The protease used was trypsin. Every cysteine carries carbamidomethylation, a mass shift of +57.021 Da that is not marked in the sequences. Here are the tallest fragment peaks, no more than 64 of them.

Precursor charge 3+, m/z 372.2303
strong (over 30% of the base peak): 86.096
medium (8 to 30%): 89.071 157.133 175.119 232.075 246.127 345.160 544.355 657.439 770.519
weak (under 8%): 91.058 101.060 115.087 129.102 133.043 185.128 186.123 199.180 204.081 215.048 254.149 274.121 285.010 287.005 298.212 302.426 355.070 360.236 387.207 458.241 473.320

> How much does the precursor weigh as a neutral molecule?
M = (m/z − 1.00728) × 3 = 1113.669 Da.

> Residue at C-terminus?
It is arginine (R).

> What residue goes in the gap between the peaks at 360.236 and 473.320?
Gap 113.084: leucine or isoleucine (L/I), residue mass 113.084.

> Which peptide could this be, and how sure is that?
IACLIALGKR (0.99)

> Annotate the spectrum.
- imm. L/I, 86.10
- y5, 544.36
- y6, 657.44
- int(CL-CO), 246.13
- int(AC), 232.08
- a2, 157.13
- b3, 345.16
- y1, 175.12
- y7, 770.52
- y4, 473.32
- int(CL), 274.12
- imm. C(cam), 133.04
- y3, 360.24
- b2, 185.13
- int(AC-CO), 204.08
- b4, 458.24
- int(CLI), 387.21
- int(GK), 186.12
- int(LIA), 298.21

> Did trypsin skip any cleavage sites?
No cut occurred after K9, so the count is 1.

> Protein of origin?
Oxygen-insensitive NADPH nitroreductase (rdxA, O25608, Helicobacter pylori), residues 182 to 191.

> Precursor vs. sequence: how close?
With a calculated m/z of 372.2304, the error comes to -0.1 ppm.

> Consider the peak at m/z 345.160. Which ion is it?
m/z 345.160: b3, the first 3 residues (IAC), charge 1+.